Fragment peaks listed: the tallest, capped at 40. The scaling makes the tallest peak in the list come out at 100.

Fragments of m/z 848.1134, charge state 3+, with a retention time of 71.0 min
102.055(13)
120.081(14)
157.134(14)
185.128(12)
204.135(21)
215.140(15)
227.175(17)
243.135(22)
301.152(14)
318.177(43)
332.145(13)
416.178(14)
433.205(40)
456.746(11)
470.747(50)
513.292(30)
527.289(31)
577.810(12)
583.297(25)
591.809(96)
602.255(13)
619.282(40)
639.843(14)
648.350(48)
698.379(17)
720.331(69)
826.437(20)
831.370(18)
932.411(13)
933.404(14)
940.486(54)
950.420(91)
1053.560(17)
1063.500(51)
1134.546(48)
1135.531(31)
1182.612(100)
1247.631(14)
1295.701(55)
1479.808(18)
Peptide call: IADRIEQNLELTAIIETWDNGK (prob. 0.55); or IADRIEQNLETLAIIETWDNGK (prob. 0.20)
Two adjacent residues could be the other way round.
Precursor neutral mass: 2541.318 Da
Fragment assignments under the best match:
imm. E 102.055
a2 157.134
b2 185.128
y2 204.135
int(LT) 215.140
int(II) 227.175
int(IE) 243.135
y3-NH3 301.152
y3 318.177
y4-NH3 416.178
y4 433.205
b8++ 470.747
b9++ 527.289
b10-NH3++ 583.297
b10++ 591.809
y5-NH3 602.255
y5 619.282
b11-NH3++ 639.843
b11++ 648.350
b6 698.379
y6 720.331
b7 826.437
y7-H2O 831.370
b8 940.486
b9 1053.560
b10 1182.612
y11 1247.631
b11 1295.701

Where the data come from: Digestion was done with trypsin.